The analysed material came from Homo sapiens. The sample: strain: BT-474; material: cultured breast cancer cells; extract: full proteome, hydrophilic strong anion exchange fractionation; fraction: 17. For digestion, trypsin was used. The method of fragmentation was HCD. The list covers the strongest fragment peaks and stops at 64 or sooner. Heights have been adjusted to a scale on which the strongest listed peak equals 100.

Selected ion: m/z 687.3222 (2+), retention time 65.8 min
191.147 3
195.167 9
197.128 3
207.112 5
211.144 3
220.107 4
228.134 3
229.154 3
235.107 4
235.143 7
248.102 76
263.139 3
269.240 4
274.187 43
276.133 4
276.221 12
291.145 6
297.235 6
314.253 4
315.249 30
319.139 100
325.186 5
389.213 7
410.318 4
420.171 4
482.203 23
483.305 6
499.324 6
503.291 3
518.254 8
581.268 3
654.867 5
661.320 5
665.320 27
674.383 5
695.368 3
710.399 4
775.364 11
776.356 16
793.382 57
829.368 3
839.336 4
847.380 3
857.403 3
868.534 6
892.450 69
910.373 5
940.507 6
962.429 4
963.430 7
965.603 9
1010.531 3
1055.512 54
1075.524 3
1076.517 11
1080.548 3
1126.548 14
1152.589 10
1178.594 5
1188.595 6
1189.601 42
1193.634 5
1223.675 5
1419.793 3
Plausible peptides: {"(carb)-GFAYVQFEDVR": "good, 90%"}
PTMs: carbamylation on the N-terminus | Elemental formula: C63H88N16O19 | Mass error: -8.2 ppm | Explained intensity: 67% | Observed mass: 1372.630 Da
Annotation: internal AY-CO = 207.112, a2 = 220.107, internal VQ = 228.134, internal AY = 235.107, internal YV-CO = 235.143, b2 = 248.102, internal YV = 263.139, y2 = 274.187, internal QF = 276.133, a3 = 291.145, b3 = 319.139, y3 = 389.213, b4 = 482.203, y4 = 518.254, b5 = 581.268, y5 = 665.320, y6-H2O = 775.364, y6-NH3 = 776.356, y6 = 793.382, y7 = 892.450, y8 = 1055.512, y9 = 1126.548